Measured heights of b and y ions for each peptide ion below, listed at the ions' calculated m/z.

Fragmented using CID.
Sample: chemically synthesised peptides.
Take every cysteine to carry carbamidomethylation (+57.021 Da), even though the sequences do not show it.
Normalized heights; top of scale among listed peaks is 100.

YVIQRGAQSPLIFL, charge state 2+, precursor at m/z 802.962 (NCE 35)
m/z=279.170, I=6 = y2
m/z=392.254, I=2 = y3
m/z=504.282, I=2 = b4
m/z=551.324, I=3 = y10++
m/z=602.391, I=21 = y5
m/z=607.338, I=48 = b11++
m/z=660.383, I=6 = b5
m/z=663.880, I=100 = b12++
m/z=671.896, I=8 = y12++
m/z=689.423, I=18 = y6
m/z=717.404, I=1 = b6
m/z=737.414, I=77 = b13++
m/z=788.441, I=6 = b7
m/z=817.482, I=2 = y7
m/z=916.500, I=32 = b8
m/z=945.540, I=3 = y9
m/z=1003.532, I=31 = b9
m/z=1101.641, I=2 = y10
m/z=1213.669, I=14 = b11
m/z=1229.700, I=2 = y11
m/z=1326.753, I=21 = b12

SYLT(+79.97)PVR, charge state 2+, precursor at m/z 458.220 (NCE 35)
m/z=175.119, I=9 = y1
m/z=251.103, I=14 = b2
m/z=274.187, I=3 = y2
m/z=276.631, I=1 = y4++
m/z=333.173, I=9 = y5++
m/z=364.187, I=100 = b3
m/z=371.240, I=11 = y3
m/z=414.704, I=13 = y6++
m/z=545.201, I=2 = b4
m/z=552.254, I=11 = y4
m/z=642.253, I=9 = b5
m/z=665.338, I=33 = y5
m/z=741.322, I=4 = b6

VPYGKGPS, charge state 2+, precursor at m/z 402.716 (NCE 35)
m/z=197.128, I=6 = b2
m/z=304.656, I=6 = y6++
m/z=350.195, I=2 = b7++
m/z=353.182, I=100 = y7++
m/z=360.192, I=2 = b3
m/z=445.241, I=5 = y5
m/z=608.304, I=19 = y6
m/z=705.357, I=7 = y7

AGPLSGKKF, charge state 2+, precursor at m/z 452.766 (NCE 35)
m/z=129.066, I=1 = b2
m/z=166.086, I=7 = y1
m/z=226.119, I=7 = b3
m/z=294.181, I=9 = y2
m/z=306.179, I=18 = b7++
m/z=339.203, I=4 = b4
m/z=370.227, I=6 = b8++
m/z=388.737, I=100 = y7++
m/z=417.248, I=26 = y8++
m/z=422.276, I=1 = y3
m/z=426.235, I=6 = b5
m/z=479.298, I=13 = y4
m/z=483.256, I=4 = b6
m/z=566.330, I=29 = y5
m/z=611.351, I=7 = b7
m/z=679.414, I=5 = y6
m/z=739.446, I=11 = b8
m/z=776.466, I=3 = y7

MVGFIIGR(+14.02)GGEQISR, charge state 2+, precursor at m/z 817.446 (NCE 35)
m/z=231.116, I=1 = b2
m/z=262.151, I=3 = y2
m/z=288.138, I=14 = b3
m/z=373.693, I=11 = y7++
m/z=375.235, I=6 = y3
m/z=435.206, I=13 = b4
m/z=444.760, I=2 = b8++
m/z=458.752, I=2 = y8++
m/z=473.271, I=1 = b9++
m/z=487.262, I=6 = y9++
m/z=501.781, I=2 = b10++
m/z=503.294, I=65 = y4
m/z=543.804, I=8 = y10++
m/z=548.290, I=13 = b5
m/z=566.303, I=2 = b11++
m/z=600.346, I=9 = y11++
m/z=630.332, I=6 = b12++
m/z=632.336, I=4 = y5
m/z=661.374, I=8 = b6
m/z=673.881, I=8 = y12++
m/z=686.874, I=7 = b13++
m/z=689.358, I=16 = y6
m/z=702.391, I=14 = y13++
m/z=718.396, I=4 = b7
m/z=730.390, I=4 = b14++
m/z=746.379, I=100 = y7
m/z=751.926, I=9 = y14++
m/z=888.512, I=18 = b8
m/z=916.496, I=2 = y8
m/z=945.534, I=5 = b9
m/z=973.517, I=5 = y9
m/z=1002.555, I=6 = b10
m/z=1086.601, I=4 = y10
m/z=1131.598, I=73 = b11
m/z=1199.686, I=1 = y11
m/z=1259.656, I=15 = b12
m/z=1346.754, I=2 = y12
m/z=1372.741, I=21 = b13
m/z=1459.773, I=24 = b14

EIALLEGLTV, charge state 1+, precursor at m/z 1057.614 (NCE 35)
m/z=427.255, I=4 = b4
m/z=518.282, I=2 = y5
m/z=540.339, I=5 = b5
m/z=631.366, I=3 = y6
m/z=669.382, I=12 = b6
m/z=726.403, I=41 = b7
m/z=744.450, I=4 = y7
m/z=815.487, I=5 = y8
m/z=839.487, I=100 = b8
m/z=928.571, I=1 = y9
m/z=940.535, I=83 = b9

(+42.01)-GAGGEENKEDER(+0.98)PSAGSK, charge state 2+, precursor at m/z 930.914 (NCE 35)
m/z=285.119, I=1 = b4
m/z=291.166, I=5 = y3
m/z=362.203, I=4 = y4
m/z=414.162, I=3 = b5
m/z=449.235, I=5 = y5
m/z=515.210, I=2 = b10++
m/z=543.205, I=1 = b6
m/z=546.288, I=100 = y6
m/z=579.731, I=2 = b11++
m/z=657.247, I=3 = b7
m/z=659.815, I=12 = y12++
m/z=703.373, I=19 = y7
m/z=724.337, I=6 = y13++
m/z=814.345, I=3 = b16++
m/z=817.369, I=1 = y15++
m/z=832.416, I=23 = y8
m/z=845.879, I=24 = y16++
m/z=857.861, I=2 = b17++
m/z=881.398, I=6 = y17++
m/z=914.385, I=41 = b9
m/z=947.443, I=4 = y9
m/z=1029.412, I=62 = b10
m/z=1076.485, I=7 = y10
m/z=1158.455, I=31 = b11
m/z=1204.580, I=3 = y11
m/z=1315.540, I=14 = b12
m/z=1318.623, I=4 = y12
m/z=1412.592, I=1 = b13
m/z=1447.666, I=3 = y13
m/z=1499.625, I=2 = b14
m/z=1570.662, I=4 = b15
m/z=1627.683, I=3 = b16
m/z=1714.715, I=2 = b17

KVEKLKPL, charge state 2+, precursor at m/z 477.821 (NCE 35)
m/z=228.171, I=4 = b2
m/z=229.155, I=100 = y2
m/z=357.213, I=22 = b3
m/z=363.747, I=7 = b6++
m/z=412.274, I=22 = b7++
m/z=413.773, I=22 = y7++
m/z=470.334, I=49 = y4
m/z=485.308, I=9 = b4
m/z=598.392, I=51 = b5
m/z=726.487, I=73 = b6
m/z=727.471, I=73 = y6
m/z=826.540, I=40 = y7

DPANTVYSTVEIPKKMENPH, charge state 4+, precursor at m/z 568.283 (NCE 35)
m/z=213.087, I=6 = b2
m/z=253.130, I=3 = y2
m/z=284.124, I=12 = b3
m/z=314.131, I=1 = y5++
m/z=327.504, I=4 = y8+++
m/z=365.199, I=5 = y9+++
m/z=367.172, I=4 = y3
m/z=378.179, I=2 = y6++
m/z=398.167, I=10 = b4
m/z=408.213, I=4 = y10+++
m/z=441.236, I=15 = y11+++
m/z=442.226, I=2 = y7++
m/z=490.753, I=22 = y8++
m/z=496.215, I=4 = y4
m/z=499.215, I=20 = b5
m/z=503.929, I=23 = y13+++
m/z=547.295, I=26 = y9++
m/z=548.626, I=15 = b15+++
m/z=558.284, I=27 = y14+++
m/z=591.306, I=16 = y15+++
m/z=592.306, I=5 = b16+++
m/z=598.283, I=25 = b6
m/z=611.816, I=65 = y10++
m/z=624.989, I=19 = y16+++
m/z=627.255, I=10 = y5
m/z=635.320, I=2 = b17+++
m/z=661.350, I=38 = y11++
m/z=663.003, I=24 = y17+++
m/z=673.335, I=3 = b18+++
m/z=686.682, I=32 = y18+++
m/z=705.686, I=7 = b19+++
m/z=711.874, I=44 = y12++
m/z=755.350, I=61 = y6
m/z=758.388, I=3 = b14++
m/z=761.346, I=10 = b7
m/z=822.436, I=1 = b15++
m/z=836.922, I=100 = y14++
m/z=848.378, I=3 = b8
m/z=883.445, I=2 = y7
m/z=886.456, I=17 = y15++
m/z=887.956, I=7 = b16++
m/z=936.980, I=5 = y16++
m/z=949.426, I=4 = b9
m/z=980.498, I=3 = y8
m/z=1177.537, I=1 = b11

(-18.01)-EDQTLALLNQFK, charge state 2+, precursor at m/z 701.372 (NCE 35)
m/z=294.181, I=7 = y2
m/z=355.125, I=4 = b3
m/z=422.240, I=8 = y3
m/z=456.173, I=18 = b4
m/z=524.313, I=1 = y9++
m/z=536.283, I=88 = y4
m/z=569.257, I=43 = b5
m/z=588.343, I=2 = y10++
m/z=640.294, I=88 = b6
m/z=649.367, I=86 = y5
m/z=753.378, I=72 = b7
m/z=762.451, I=73 = y6
m/z=833.488, I=100 = y7
m/z=866.462, I=59 = b8
m/z=946.572, I=9 = y8
m/z=980.505, I=2 = b9
m/z=1047.620, I=4 = y9
m/z=1108.563, I=9 = b10
m/z=1255.632, I=16 = b11

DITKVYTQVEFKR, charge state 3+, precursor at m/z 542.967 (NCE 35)
m/z=175.119, I=9 = y1
m/z=229.118, I=12 = b2
m/z=290.166, I=2 = y4++
m/z=303.214, I=4 = y2
m/z=330.166, I=5 = b3
m/z=403.730, I=5 = y6++
m/z=411.224, I=2 = b7++
m/z=450.282, I=29 = y3
m/z=458.261, I=5 = b4
m/z=475.253, I=2 = b8++
m/z=524.787, I=19 = b9++
m/z=557.329, I=7 = b5
m/z=579.325, I=63 = y4
m/z=585.319, I=38 = y9++
m/z=589.309, I=2 = b10++
m/z=649.367, I=46 = y10++
m/z=662.843, I=2 = b11++
m/z=678.393, I=49 = y5
m/z=699.891, I=100 = y11++
m/z=720.393, I=8 = b6
m/z=726.890, I=5 = b12++
m/z=756.433, I=1 = y12++
m/z=806.452, I=10 = y6
m/z=821.440, I=6 = b7
m/z=907.500, I=6 = y7
m/z=949.499, I=14 = b8
m/z=1048.567, I=2 = b9
m/z=1070.563, I=6 = y8
m/z=1169.631, I=4 = y9
m/z=1177.610, I=1 = b10

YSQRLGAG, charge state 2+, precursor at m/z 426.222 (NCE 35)
m/z=147.076, I=10 = y2
m/z=204.098, I=8 = y3
m/z=251.103, I=42 = b2
m/z=301.174, I=5 = y6++
m/z=317.182, I=13 = y4
m/z=324.677, I=3 = b5++
m/z=344.690, I=8 = y7++
m/z=353.188, I=4 = b6++
m/z=388.706, I=68 = b7++
m/z=473.283, I=28 = y5
m/z=535.262, I=22 = b4
m/z=601.342, I=100 = y6
m/z=648.346, I=27 = b5
m/z=688.374, I=41 = y7
m/z=705.368, I=18 = b6

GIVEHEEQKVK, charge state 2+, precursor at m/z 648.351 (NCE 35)
m/z=246.181, I=26 = y2
m/z=268.645, I=5 = b5++
m/z=270.181, I=5 = b3
m/z=316.192, I=6 = y5++
m/z=374.276, I=29 = y3
m/z=399.224, I=1 = b4
m/z=449.243, I=3 = y7++
m/z=461.717, I=3 = b8++
m/z=502.335, I=17 = y4
m/z=513.764, I=19 = y8++
m/z=525.764, I=30 = b9++
m/z=536.283, I=10 = b5
m/z=575.299, I=20 = b10++
m/z=619.841, I=6 = y10++
m/z=631.377, I=12 = y5
m/z=665.325, I=3 = b6
m/z=760.420, I=1 = y6
m/z=794.368, I=13 = b7
m/z=922.427, I=51 = b8
m/z=1050.521, I=90 = b9
m/z=1125.590, I=18 = y9
m/z=1149.590, I=100 = b10